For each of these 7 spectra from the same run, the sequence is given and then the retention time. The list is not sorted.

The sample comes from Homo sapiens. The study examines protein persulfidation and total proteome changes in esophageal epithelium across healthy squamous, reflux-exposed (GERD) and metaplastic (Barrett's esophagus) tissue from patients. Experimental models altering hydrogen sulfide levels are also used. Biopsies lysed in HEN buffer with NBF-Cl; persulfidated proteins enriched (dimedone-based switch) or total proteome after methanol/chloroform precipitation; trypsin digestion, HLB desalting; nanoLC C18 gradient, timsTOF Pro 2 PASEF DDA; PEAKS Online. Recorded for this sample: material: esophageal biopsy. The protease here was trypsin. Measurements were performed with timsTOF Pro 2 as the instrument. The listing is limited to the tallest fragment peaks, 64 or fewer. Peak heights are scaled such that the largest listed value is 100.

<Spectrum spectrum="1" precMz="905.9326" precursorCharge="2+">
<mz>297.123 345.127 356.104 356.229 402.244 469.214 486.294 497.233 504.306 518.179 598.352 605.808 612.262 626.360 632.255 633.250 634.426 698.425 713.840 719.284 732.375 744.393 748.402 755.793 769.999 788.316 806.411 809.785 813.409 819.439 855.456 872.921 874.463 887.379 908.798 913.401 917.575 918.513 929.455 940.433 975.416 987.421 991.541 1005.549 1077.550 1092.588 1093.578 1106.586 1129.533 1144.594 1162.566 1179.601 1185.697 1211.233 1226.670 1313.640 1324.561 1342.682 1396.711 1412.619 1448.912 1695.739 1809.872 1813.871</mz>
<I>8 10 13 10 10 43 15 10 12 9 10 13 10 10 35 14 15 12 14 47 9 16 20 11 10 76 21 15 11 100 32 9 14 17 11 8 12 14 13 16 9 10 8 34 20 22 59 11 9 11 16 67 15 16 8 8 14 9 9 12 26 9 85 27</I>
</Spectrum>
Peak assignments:
b5 632.26
b6 719.28
y6 748.40
b7-18 788.32
y7 819.44
y8 918.51
y9 1005.55
y10 1092.59
y11-17 1162.57
y11 1179.60
b12 1324.56
y12 1342.68
Proposed peptide: [Gln->pyro-Glu]-QLDEYSSSVANFLQAR
Match confidence: secure
tR = 118.8 min

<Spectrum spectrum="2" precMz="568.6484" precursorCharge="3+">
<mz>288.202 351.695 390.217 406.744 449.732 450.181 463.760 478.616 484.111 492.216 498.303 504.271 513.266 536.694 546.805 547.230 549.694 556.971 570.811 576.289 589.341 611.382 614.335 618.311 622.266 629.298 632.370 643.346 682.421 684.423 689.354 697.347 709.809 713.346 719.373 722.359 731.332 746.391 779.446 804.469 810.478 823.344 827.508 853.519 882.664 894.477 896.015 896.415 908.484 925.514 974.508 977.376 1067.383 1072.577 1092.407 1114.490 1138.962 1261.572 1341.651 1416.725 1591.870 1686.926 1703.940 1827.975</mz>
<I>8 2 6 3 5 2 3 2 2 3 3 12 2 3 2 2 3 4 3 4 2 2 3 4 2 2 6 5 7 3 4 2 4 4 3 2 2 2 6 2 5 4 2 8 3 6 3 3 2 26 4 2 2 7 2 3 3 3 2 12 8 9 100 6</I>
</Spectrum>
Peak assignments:
y2 288.20
y6(2+) 390.22
b4 498.30
y4 504.27
b5 611.38
y5 632.37
b6 682.42
y12(2+) 746.39
y6 779.45
b7 810.48
y7 894.48
b8-17 908.48
b8 925.51
b9 1072.58
b12 1416.73
precursor 1703.94
Proposed peptide: LVREIAQDFKTDLR
Match confidence: secure
tR = 66.2 min

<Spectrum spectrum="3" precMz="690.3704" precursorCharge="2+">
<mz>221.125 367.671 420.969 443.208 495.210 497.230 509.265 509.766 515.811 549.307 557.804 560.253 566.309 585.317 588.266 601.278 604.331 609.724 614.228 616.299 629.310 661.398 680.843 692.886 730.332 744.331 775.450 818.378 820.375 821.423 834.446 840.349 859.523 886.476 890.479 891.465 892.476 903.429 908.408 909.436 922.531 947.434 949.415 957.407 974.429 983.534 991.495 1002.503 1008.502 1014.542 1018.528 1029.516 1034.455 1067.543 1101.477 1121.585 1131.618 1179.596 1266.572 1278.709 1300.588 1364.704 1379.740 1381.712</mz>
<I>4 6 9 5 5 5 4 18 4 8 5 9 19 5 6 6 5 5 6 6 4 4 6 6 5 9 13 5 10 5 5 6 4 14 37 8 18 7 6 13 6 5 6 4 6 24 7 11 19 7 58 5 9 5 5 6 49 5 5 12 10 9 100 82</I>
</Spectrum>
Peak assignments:
a2 221.13
y8(2+) 509.77
y9-17(2+) 557.80
y9(2+) 566.31
b5-17 588.27
y5 661.40
y6 775.45
y7 890.48
b8-18 974.43
y8 1018.53
y9 1131.62
y10 1278.71
precursor 1379.74
Proposed peptide: TFLQDNSWIKK
Match confidence: secure
tR = 63.6 min

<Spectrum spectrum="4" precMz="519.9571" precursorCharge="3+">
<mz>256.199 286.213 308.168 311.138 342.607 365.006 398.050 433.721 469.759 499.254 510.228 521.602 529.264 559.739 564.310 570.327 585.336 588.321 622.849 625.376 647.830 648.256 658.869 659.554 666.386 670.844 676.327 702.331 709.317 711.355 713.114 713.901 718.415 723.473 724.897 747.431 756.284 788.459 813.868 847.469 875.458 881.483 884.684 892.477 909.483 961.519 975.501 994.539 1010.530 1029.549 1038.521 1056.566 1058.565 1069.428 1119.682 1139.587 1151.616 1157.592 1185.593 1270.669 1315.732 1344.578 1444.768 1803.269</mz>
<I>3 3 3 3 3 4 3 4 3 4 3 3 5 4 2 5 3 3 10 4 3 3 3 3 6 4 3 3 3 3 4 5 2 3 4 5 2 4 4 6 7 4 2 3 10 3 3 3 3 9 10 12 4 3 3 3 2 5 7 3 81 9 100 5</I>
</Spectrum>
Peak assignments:
internal YF 311.14
y4 570.33
y9(2+) 622.85
y5-17 666.39
y11-18(2+) 713.90
b7 875.46
y7 975.50
b9 1151.62
y10 1315.73
y11 1444.77
Proposed peptide: LEALREYLYFLK
Match confidence: secure
tR = 109.2 min

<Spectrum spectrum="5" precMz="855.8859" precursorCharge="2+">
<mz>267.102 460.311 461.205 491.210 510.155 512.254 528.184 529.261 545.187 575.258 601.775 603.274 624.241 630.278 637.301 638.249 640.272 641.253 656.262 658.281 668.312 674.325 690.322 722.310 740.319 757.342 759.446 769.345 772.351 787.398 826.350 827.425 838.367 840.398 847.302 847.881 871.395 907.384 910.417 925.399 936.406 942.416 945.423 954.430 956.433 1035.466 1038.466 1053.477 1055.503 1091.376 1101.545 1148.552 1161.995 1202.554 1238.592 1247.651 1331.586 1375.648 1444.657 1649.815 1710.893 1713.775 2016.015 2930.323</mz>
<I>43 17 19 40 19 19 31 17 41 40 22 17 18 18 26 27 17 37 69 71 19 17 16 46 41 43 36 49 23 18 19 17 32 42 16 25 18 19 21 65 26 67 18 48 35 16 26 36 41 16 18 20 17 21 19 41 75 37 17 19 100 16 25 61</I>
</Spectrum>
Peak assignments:
y2 267.10
internal AIM[Oxidation]E 461.21
y4-18 491.21
b5 545.19
a6 630.28
y5-18 638.25
b6-18 640.27
b6-17 641.25
y5 656.26
b6 658.28
b7-17 740.32
b7 757.34
y6 769.35
y7 840.40
b8 871.40
b9-17 925.40
y8-18 936.41
b9 942.42
y8 954.43
y9-18 1035.47
b10-17 1038.47
y9 1053.48
b10 1055.50
y10-18 1148.55
b11 1202.55
b12 1331.59
b13 1444.66
Proposed peptide: NNSNDIVNAIM[Oxidation]ELTM[Oxidation]
Match confidence: secure
tR = 122.4 min

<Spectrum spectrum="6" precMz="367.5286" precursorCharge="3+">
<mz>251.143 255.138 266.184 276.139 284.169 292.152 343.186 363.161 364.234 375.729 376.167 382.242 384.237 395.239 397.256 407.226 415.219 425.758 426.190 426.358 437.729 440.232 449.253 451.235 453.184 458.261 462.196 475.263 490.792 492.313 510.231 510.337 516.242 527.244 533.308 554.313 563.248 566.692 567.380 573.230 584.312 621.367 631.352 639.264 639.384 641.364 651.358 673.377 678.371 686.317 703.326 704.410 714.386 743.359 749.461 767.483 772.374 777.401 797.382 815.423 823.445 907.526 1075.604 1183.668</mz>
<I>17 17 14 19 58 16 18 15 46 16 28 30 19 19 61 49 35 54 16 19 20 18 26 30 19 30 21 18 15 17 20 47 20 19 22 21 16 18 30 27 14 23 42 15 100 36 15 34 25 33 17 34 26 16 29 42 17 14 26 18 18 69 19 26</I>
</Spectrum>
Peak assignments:
y2 284.17
internal LLH 364.23
y6-17(2+) 375.73
y6(2+) 384.24
y3 397.26
y7-17(2+) 449.25
b4 462.20
y4 510.34
b5-64 527.24
b5-18 573.23
y5-18 621.37
y5 639.38
b6-18 686.32
y6-18 749.46
y6 767.48
Proposed peptide: GEM[Oxidation]KELLHK
Match confidence: secure
tR = 9.5 min

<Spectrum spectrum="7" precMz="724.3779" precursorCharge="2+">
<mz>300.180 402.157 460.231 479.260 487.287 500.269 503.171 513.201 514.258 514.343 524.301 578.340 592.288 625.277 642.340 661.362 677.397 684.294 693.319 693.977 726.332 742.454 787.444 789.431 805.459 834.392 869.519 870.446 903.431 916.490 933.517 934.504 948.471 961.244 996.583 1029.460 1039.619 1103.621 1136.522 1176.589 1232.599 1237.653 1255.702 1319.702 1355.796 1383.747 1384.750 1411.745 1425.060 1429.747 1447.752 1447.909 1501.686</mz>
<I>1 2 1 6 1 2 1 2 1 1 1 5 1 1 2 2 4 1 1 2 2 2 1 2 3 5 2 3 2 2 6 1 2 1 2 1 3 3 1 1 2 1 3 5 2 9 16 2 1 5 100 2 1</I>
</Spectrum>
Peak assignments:
b5 402.16
y4 479.26
y5 578.34
y6 677.40
y7 805.46
y8-64 869.52
b9 870.45
y8-17 916.49
y8 933.52
y10-64 1039.62
y10 1103.62
b13-64 1237.65
y12-64 1255.70
y12 1319.70
precursor 1447.75
Proposed peptide: AGSEGLQQVVGM[Oxidation]KK
Match confidence: secure
tR = 32.8 min